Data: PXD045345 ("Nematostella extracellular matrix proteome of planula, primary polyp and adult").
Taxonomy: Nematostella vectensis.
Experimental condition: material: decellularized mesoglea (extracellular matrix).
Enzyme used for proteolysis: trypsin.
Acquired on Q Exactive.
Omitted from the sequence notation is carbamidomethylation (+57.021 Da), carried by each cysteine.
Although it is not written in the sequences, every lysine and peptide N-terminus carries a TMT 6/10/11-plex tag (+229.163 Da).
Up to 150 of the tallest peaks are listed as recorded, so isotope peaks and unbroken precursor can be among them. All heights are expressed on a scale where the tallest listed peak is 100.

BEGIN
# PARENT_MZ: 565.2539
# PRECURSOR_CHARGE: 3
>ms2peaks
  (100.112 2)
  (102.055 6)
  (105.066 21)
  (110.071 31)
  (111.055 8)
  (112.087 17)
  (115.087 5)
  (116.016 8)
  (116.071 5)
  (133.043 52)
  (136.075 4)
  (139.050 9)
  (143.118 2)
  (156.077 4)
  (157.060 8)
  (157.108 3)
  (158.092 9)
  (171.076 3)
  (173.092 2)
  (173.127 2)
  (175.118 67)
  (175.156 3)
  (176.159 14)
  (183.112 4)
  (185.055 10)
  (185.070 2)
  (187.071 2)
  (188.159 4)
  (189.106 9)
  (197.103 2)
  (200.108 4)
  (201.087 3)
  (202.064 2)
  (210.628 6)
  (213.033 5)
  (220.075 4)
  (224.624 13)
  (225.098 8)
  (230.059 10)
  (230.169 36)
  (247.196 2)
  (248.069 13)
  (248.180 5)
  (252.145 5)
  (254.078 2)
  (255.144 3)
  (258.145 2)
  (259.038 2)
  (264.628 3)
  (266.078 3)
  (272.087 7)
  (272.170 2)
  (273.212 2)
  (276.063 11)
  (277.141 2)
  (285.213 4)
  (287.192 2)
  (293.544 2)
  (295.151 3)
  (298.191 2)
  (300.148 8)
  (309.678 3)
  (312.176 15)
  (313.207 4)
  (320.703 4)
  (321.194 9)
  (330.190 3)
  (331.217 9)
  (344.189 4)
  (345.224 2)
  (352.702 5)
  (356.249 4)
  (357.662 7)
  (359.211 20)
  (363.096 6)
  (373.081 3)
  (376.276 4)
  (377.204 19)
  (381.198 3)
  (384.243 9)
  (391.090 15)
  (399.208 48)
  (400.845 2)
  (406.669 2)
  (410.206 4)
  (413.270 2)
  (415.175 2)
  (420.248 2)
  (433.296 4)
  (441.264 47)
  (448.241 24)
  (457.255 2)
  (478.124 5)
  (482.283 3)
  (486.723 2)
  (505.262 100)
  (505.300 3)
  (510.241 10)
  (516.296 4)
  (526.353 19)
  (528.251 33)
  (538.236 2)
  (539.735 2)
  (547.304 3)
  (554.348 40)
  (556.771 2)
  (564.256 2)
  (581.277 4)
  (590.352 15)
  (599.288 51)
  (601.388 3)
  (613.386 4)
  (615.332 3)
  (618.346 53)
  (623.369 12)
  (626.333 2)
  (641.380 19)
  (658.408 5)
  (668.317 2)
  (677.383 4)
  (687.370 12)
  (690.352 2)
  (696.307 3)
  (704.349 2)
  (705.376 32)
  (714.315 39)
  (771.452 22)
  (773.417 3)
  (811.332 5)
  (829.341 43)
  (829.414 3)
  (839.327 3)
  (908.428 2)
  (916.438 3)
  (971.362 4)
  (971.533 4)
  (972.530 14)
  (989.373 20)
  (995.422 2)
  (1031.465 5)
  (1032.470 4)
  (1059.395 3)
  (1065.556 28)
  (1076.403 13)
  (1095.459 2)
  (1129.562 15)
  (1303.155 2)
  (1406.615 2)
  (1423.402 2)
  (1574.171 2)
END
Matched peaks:
y1+ +R: 175.118
y2+ +H: 312.176
y3+ +S: 399.208
y3++: 200.108
y4+ +E: 528.251
y4++: 264.628
y5+ +A: 599.288
y5++: 300.148
y6+ +D: 714.315
y6++: 357.662
y7+ +D: 829.341
y7++: 415.175
y8+ +C: 989.373
y9+ +S: 1076.403
b1+ +M(+15.99): 377.204
b2+ +A: 448.241
b3+ +G: 505.262
b4+ +L: 618.346
b5+ +S: 705.376
b8+ +CDD: 1095.459
y1-H2O+: 157.108
y1-NH3+: 158.092
y2-NH3+: 295.151
y3-H2O+: 381.198
y4-H2O+: 510.241
y5-H2O+: 581.277
y6-H2O+: 696.307
y7-H2O+: 811.332
y8-H2O+: 971.362
b2-CH4SO+: 384.243
b3-CH4SO+: 441.264
b4-CH4SO+: 554.348
b5-CH4SO+: 641.380
b5-H2O+: 687.370
b7-CH4SO+: 916.438
b8-CH4SO+: 1031.465
a2+: 420.248
a4+: 590.352
a5+: 677.383
int(AE-CO): 173.092
int(DA): 187.071
int(SH-CO): 197.103
int(AE): 201.087
int(SC-CO): 220.075
int(SH): 225.098
int(SC-H2O): 230.059
int(SC): 248.069
int(GLS): 258.145
int(CD): 276.063
int(SCD): 363.096
int(CDD): 391.090
int(SCDD): 478.124
E immonium: 102.055
H immonium: 110.071
R-NH3 immonium: 112.087
C(cam) immonium: 133.043
whole tag: 230.169
b8-CH4SO+ isotope: 1032.470
Peptide: M(+15.99)AGLSCDDAESHR (99%)
PTMs: oxidation on M1 | Chemical formula: C63[13C]4H109N20[15N]O26S2 | Monoisotopic mass: 1692.7399 Da | Bond coverage: 12 of 12 | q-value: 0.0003 | Protein match: Thioredoxin domain-containing protein (NEMVEDRAFT_v1g234225, A7RMT9) | Location: 65-77 | Organism: Nematostella vectensis | Observed mass: 1692.740 Da | Residues whose order the peaks leave open: none